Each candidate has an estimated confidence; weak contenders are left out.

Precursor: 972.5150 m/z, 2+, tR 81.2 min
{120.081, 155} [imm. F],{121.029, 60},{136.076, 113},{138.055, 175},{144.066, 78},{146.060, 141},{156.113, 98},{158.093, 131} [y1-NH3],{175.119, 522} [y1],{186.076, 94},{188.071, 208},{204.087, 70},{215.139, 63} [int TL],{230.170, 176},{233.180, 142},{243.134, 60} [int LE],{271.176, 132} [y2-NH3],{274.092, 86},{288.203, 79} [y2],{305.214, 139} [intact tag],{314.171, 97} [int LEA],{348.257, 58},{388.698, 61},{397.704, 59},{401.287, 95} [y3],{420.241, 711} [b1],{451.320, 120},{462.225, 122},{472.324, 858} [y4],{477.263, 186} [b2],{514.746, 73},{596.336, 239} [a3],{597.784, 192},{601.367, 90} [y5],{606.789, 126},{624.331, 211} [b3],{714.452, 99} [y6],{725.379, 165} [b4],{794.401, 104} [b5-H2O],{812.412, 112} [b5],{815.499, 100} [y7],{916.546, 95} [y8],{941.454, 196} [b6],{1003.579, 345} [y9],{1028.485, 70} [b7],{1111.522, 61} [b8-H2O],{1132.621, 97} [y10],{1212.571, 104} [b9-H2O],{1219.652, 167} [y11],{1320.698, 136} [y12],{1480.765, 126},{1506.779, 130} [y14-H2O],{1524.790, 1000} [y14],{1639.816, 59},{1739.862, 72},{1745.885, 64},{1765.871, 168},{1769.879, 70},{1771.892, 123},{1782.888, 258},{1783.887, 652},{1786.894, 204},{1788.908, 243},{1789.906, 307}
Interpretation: [TMTpro]-DGFTSESTTLEALLR
Reliability: very strong, 99%
Modifications: a TMTpro tag on the N-terminus
Formula: C78[13C]7H139N19[15N]2O30
Mass error: -0.9 ppm
Explained intensity: 59%
Backbone bonds with an ion: 14 of 14
Precursor neutral mass: 1943.015 Da
Order taken from the database: none

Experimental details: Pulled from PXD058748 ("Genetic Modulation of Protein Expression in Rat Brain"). Taxonomy: Rattus norvegicus. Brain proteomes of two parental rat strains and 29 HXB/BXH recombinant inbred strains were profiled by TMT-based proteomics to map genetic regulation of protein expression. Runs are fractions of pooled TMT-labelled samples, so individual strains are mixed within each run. Recorded for this sample: material: whole brain. For digestion, trypsin was used. Run on Orbitrap Fusion, fragmented with HCD.